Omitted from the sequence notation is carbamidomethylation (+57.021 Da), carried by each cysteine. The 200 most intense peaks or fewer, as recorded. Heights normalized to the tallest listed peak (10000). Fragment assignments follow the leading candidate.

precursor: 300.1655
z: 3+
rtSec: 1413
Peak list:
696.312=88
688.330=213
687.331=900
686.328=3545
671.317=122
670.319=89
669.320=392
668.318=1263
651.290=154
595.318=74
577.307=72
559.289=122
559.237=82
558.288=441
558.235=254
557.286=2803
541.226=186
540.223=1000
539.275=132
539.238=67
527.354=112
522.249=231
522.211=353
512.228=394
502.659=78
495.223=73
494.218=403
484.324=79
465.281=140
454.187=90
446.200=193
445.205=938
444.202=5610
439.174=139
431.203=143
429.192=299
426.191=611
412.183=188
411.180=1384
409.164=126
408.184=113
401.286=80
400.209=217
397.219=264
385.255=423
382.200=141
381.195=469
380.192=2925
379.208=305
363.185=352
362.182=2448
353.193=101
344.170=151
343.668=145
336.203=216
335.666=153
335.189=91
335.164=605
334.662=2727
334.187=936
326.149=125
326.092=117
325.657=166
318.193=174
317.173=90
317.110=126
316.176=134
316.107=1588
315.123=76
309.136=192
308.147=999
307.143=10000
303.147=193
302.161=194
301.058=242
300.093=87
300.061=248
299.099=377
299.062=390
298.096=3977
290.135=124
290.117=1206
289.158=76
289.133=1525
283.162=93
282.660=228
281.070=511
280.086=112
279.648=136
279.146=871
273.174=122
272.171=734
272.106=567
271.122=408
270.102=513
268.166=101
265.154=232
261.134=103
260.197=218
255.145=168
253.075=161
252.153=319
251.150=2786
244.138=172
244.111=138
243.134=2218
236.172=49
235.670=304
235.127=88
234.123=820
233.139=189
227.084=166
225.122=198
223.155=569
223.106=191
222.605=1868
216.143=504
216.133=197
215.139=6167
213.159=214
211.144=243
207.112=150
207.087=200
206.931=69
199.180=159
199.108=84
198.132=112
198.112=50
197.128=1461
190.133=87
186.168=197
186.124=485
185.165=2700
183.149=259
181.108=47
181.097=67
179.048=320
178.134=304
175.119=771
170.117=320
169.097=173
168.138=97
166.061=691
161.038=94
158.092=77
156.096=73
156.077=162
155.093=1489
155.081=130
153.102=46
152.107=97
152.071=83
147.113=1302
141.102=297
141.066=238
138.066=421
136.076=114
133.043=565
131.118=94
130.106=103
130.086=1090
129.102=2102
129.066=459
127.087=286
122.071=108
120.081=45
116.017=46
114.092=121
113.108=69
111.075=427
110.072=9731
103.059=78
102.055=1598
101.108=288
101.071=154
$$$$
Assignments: 147.113: y1, 307.143: y2, 444.202: y3, 222.605: y3++, 557.286: y4, 279.146: y4++, 686.328: y5, 343.668: y5++, 400.209: y6++, 213.159: b2, 129.102: y1-H2O, 130.086: y1-NH3, 289.133: y2-H2O, 290.117: y2-NH3, 426.191: y3-H2O, 539.275: y4-H2O, 668.318: y5-H2O, 334.662: y5-H2O++, 185.165: a2, 215.139: internal-IE-CO, 223.155: internal-LH-CO, 225.122: internal-IE-H2O, 243.134: internal-IE, 251.150: internal-LH, 270.102: internal-HC-CO, 298.096: internal-HC, 362.182: internal-ELH-H2O, 380.192: internal-ELH, 411.180: internal-LHC, 540.223: internal-ELHC, 101.108: imm. K, 102.055: imm. E, 110.072: imm. H, 133.043: imm. C(cam), 103.059: imm. E iso1, 111.075: imm. H iso1, 130.106: y1-H2O iso1, 186.168: a2 iso1, 216.143: internal-IE-CO iso1, 223.106: y3++ iso1, 244.138: internal-IE iso1, 252.153: internal-LH iso1, 279.648: y4++ iso1, 290.135: y2-H2O iso1, 299.099: internal-HC iso1, 308.147: y2 iso1, 335.164: y5-H2O++ iso1, 335.666: y5-H2O++ iso2, 363.185: internal-ELH-H2O iso1, 381.195: internal-ELH iso1, 382.200: internal-ELH iso2, 412.183: internal-LHC iso1, 445.205: y3 iso1, 541.226: internal-ELHC iso1, 558.288: y4 iso1, 559.289: y4 iso2, 669.320: y5-H2O iso1, 670.319: y5-H2O iso2, 687.331: y5 iso1, 688.330: y5 iso2
Ranked matches:
- VIELHCK, 99%
Chemical formula: C39H67N11O11S; Monoisotopic mass: 897.4742 Da; Matched intensity: 76%; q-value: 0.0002; Order not fixed by the main ion series: none

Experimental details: The analysed material came from Synechococcus elongatus PCC 7942 = FACHB-805. Experimental condition: strain: PCC 7942; material: isolated thylakoid membranes; genotype: wild type; medium: BG11; treatment: growth light (40 µmol photons m-2 s-1); time: 14 days. Protease: trypsin. Acquisition instrument: Q Exactive.